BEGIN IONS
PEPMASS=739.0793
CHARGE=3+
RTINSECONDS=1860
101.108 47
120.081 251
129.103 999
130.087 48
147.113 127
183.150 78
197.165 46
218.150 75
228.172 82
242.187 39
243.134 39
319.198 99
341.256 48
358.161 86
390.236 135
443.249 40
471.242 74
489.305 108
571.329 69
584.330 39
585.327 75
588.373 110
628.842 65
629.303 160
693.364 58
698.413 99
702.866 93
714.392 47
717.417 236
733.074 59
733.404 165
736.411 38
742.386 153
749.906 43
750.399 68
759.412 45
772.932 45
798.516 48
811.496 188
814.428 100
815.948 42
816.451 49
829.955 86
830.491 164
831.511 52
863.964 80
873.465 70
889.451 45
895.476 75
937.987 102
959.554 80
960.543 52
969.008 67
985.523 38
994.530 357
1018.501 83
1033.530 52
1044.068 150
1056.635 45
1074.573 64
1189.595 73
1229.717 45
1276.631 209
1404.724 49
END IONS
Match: KVLEDILKSDDEIEVVATAK
Probability correct: 99%
Mods: none | Calculated mass: 2214.1995 Da | Backbone bonds with an ion: 19 of 19 | Protein match: Protein-glutamate methylesterase/protein-glutamine glutaminase (cheB, P62647) | Protein's organism: Methanococcus maripaludis | Neutral mass: 2214.216 Da | Residues the ladder does not order: none
Peaks accounted for:
a1 101.108
y1-H2O 129.103
y1-NH3 130.087
y1 147.113
y2 218.150
b2 228.172
internal LK 242.187
internal LE 243.134
y3 319.198
b3 341.256
internal LED 358.161
y4 390.236
y5 489.305
b10++ 571.329
b5 585.327
y6 588.373
b11++ 628.842
b12++ 693.364
b6 698.413
y13++ 702.866
y7 717.417
precursor-H2O+++ 733.074
precursor-NH3+++ 733.404
b13++ 749.906
y14-H2O++ 750.399
y14++ 759.412
b7 811.496
b14++ 814.428
y15++ 815.948
y15++ iso1 816.451
b15++ 863.964
y16++ 873.465
y17++ 937.987
y18-H2O++ 985.523
y18++ 994.530
y19++ 1044.068
y10 1074.573
y11 1189.595
y12 1276.631
y13 1404.724

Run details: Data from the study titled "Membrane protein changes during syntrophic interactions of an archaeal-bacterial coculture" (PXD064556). Species in the dataset: Nitratidesulfovibrio vulgaris str. Hildenborough and Methanococcus maripaludis S2. Enzyme used for proteolysis: trypsin. The instrument in this experiment was Orbitrap Exploris 480; ions were fragmented by HCD.